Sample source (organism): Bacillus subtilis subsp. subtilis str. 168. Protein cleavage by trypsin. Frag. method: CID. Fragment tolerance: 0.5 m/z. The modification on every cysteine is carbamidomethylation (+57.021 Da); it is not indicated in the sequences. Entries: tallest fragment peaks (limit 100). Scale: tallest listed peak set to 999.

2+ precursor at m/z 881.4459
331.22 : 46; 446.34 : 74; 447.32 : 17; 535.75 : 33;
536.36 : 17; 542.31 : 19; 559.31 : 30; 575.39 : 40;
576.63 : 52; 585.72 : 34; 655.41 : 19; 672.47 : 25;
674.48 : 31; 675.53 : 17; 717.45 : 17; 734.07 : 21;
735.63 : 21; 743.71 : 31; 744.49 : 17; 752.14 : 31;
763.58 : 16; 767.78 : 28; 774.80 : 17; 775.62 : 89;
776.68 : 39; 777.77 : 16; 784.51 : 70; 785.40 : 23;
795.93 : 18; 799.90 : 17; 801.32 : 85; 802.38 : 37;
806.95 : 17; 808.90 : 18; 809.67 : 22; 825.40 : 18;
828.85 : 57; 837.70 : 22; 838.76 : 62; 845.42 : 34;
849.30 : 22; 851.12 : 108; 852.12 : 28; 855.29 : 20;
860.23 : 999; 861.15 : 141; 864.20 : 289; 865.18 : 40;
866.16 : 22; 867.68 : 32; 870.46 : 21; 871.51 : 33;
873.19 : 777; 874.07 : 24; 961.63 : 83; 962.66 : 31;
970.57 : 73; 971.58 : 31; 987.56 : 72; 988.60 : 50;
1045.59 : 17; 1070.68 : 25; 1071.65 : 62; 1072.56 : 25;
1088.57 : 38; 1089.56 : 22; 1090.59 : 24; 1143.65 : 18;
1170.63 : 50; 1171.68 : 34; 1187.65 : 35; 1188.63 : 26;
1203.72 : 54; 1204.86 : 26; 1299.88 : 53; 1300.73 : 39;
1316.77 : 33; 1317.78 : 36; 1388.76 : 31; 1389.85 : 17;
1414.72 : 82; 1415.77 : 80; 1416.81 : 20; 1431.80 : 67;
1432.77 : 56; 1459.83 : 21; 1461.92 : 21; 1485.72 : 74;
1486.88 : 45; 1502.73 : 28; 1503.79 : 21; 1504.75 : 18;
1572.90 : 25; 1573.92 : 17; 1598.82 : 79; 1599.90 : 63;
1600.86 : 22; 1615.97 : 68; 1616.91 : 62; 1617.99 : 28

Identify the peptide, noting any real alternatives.
[Carbamyl]-TREELESVTVEDALK
Estimated probability: 0.85
Also possible: something unlisted, 0.15

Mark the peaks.
y7 775.62
b6 801.32
y9 961.63
b12-NH3 1414.72
b12-NH3 isotope 1415.77
b14-NH3 1598.82
y4 446.34
b13-NH3 1485.72
b8-NH3 970.57
b8 987.56
b6-NH3 784.51
b14 1615.97
b12 1431.80
b14 isotope 1616.91
b9-NH3 1071.65
b12 isotope 1432.77
y11 1203.72
b8 isotope 988.60
b10-NH3 1170.63
y3 331.22
b13-NH3 isotope 1486.88
y5 575.39
y7 isotope 776.68
b9 1088.57
b6 isotope 802.38
b10 1187.65
b10-NH3 isotope 1171.68
b7-NH3 871.51
b11 1316.77
b8-NH3 isotope 971.58
y6 674.48
y9 isotope 962.66
b4 559.31
b13 1502.73
y11 isotope 1204.86
b10 isotope 1188.63
b5 672.47
b9-H2O 1070.68
y10 1090.59
b6-NH3 isotope 785.40
b9 isotope 1089.56
y13 1461.92
b13 isotope 1503.79
b7-H2O 870.46
b4-NH3 542.31
b5-NH3 655.41
y4 isotope 447.32
y6 isotope 675.53

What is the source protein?
1-deoxy-D-xylulose 5-phosphate reductoisomerase (dxr, O31753), residues 182 to 196.

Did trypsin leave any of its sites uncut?
1 altogether: after R2.

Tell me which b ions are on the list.
b4, b5, b6, b8, b9, b10, b11, b12, b13 and b14.